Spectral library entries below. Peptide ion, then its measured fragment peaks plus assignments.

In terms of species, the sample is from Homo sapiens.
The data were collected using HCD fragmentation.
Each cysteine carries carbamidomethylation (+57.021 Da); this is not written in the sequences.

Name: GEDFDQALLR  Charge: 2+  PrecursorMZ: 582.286
{120.081, 273} [Imm-F]
{124.039, 97}
{129.102, 254}
{141.066, 330}
{141.222, 111}
{159.076, 684} [a2]
{175.119, 391} [y1]
{178.380, 128}
{187.071, 1000} [b2]
{187.143, 272}
{235.108, 203}
{248.159, 132}
{288.203, 392} [y2]
{297.033, 185}
{302.099, 656} [b3]
{315.040, 630}
{401.290, 253} [y3]
{472.325, 281} [y4]
{596.355, 198}
{600.380, 715} [y5]
{623.295, 191}
{715.406, 974} [y6]
{788.359, 219}
{863.483, 313}
{977.512, 592} [y8]
Probability correct: 0.99

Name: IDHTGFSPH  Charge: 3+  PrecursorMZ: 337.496
{102.056, 46}
{104.054, 121}
{110.072, 851} [Imm-H]
{113.072, 263}
{116.071, 34}
{120.082, 279} [Imm-F]
{129.103, 59}
{130.087, 34}
{136.076, 232}
{147.114, 38}
{156.077, 1000} [y1]
{157.098, 54} [SP-CO internal]
{158.093, 35}
{161.075, 173}
{166.062, 57}
{175.120, 196}
{180.077, 36}
{185.093, 37} [SP internal]
{189.070, 83}
{195.092, 37}
{199.181, 44}
{208.073, 47}
{213.103, 33}
{225.099, 220} [DH-CO internal]
{234.169, 48}
{235.085, 85}
{235.120, 341} [y2-H2O]
{236.067, 153}
{239.115, 52} [HT internal]
{249.161, 44}
{253.094, 918} [DH internal]
{253.130, 625} [y2]
{275.126, 44}
{288.204, 39}
{292.104, 80}
{315.121, 41}
{322.152, 36} [y3-H2O]
{340.163, 108} [y3]
{350.158, 63}
{354.139, 133}
{366.179, 34} [b3]
{382.679, 115} [y7-H2O 2+]
{391.684, 65} [y7 2+]
{395.206, 62}
{396.209, 66}
{431.187, 107}
{440.193, 221} [y8-H2O 2+]
{446.236, 49}
{449.198, 85} [y8 2+]
{481.201, 54}
{509.293, 34}
{512.227, 38}
{530.237, 39}
{544.255, 136} [y5]
{558.233, 35}
{559.322, 81}
{570.200, 43}
{575.353, 79}
{596.227, 67}
{609.242, 61}
{627.256, 118}
{645.301, 189} [y6]
{707.260, 55}
{725.270, 82}
Probability correct: 0.99

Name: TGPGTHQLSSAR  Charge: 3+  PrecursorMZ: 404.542
{84.045, 403} [Imm-Q-NH3]
{84.081, 241}
{86.097, 618} [Imm-L/I]
{101.071, 299} [Imm-Q]
{102.055, 257}
{110.072, 671} [Imm-H]
{115.087, 158}
{127.087, 163} [GP-CO internal]
{129.102, 343}
{131.081, 515} [a2]
{136.076, 202}
{147.113, 210}
{155.082, 121} [GP internal]
{159.076, 530} [b2]
{159.113, 157}
{175.119, 325} [y1]
{187.107, 135}
{211.100, 126}
{251.150, 112}
{261.127, 265}
{266.616, 548}
{267.114, 191}
{293.640, 103}
{302.153, 250}
{316.151, 216}
{333.188, 130} [y3]
{346.177, 254}
{351.852, 1000} [y10 3+]
{356.518, 126}
{362.193, 238}
{365.193, 122}
{370.859, 236} [y11 3+]
{371.237, 103}
{373.831, 103}
{377.849, 340}
{383.203, 375}
{383.527, 646}
{386.156, 302}
{389.537, 160}
{393.189, 151} [PGTH internal]
{395.219, 106}
{396.195, 250}
{398.194, 111}
{399.715, 330} [y7 2+]
{420.219, 461} [y4]
{420.738, 392}
{435.237, 113}
{450.241, 141} [y8 2+]
{454.279, 154}
{478.749, 520} [y9 2+]
{507.261, 136}
{518.273, 387} [y10-H2O 2+]
{527.275, 937} [y10 2+]
{532.226, 185}
{533.308, 319} [y5]
{534.256, 197}
{546.785, 109} [y11-H2O 2+]
{555.786, 599} [y11 2+]
{582.271, 136}
{617.344, 122}
{620.308, 225}
{661.362, 277} [y6]
{707.338, 314}
{798.415, 120} [y7]
Probability correct: 0.99

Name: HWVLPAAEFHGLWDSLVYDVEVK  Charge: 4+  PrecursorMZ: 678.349
{110.072, 194} [Imm-H]
{120.081, 57} [Imm-F]
{129.103, 91} [y1-H2O]
{130.066, 43}
{130.087, 57} [y1-NH3]
{136.076, 298} [Imm-Y]
{147.113, 94} [y1]
{159.092, 96} [Imm-W]
{173.129, 50} [SL-CO internal]
{185.165, 51}
{201.124, 77} [SL internal]
{229.119, 162} [VE internal]
{235.145, 96}
{246.182, 216} [y2]
{249.160, 154}
{276.146, 79}
{277.156, 100}
{279.098, 80} [YD internal]
{286.156, 68} [y5-H2O 2+]
{296.152, 207} [a2]
{324.147, 530} [b2]
{342.204, 97}
{344.146, 95} [DVE internal]
{357.214, 91} [y3-H2O]
{375.224, 80} [y3]
{378.167, 122} [VYD internal]
{405.204, 101} [b3-H2O]
{423.215, 241} [b3]
{443.216, 41} [DVEV internal]
{455.292, 57}
{474.294, 222} [y4]
{507.211, 175} [YDVE internal]
{532.326, 67}
{536.299, 336} [b4]
{589.322, 319} [y5]
{603.363, 78}
{606.280, 107}
{613.336, 52}
{623.312, 127} [b11 2+]
{665.860, 61}
{690.396, 134}
{704.394, 55} [b6]
{752.384, 1000} [y6]
{772.894, 83} [b13 2+]
{803.480, 204}
{823.427, 49}
{830.405, 149} [b14 2+]
{830.910, 206} [b14 2+ isotope]
{851.453, 477} [y7]
{864.921, 360} [b15-H2O 2+]
{873.926, 287} [b15 2+]
{902.552, 136}
{916.471, 54}
{921.464, 114} [b16-H2O 2+]
{930.467, 60} [b16 2+]
{1015.637, 87}
{1051.543, 58} [b9]
{1124.518, 75}
{1193.540, 84}
{1211.550, 84}
{1306.631, 85}
{1324.634, 42}
{1405.695, 54}
{1423.712, 57}
Probability correct: 0.99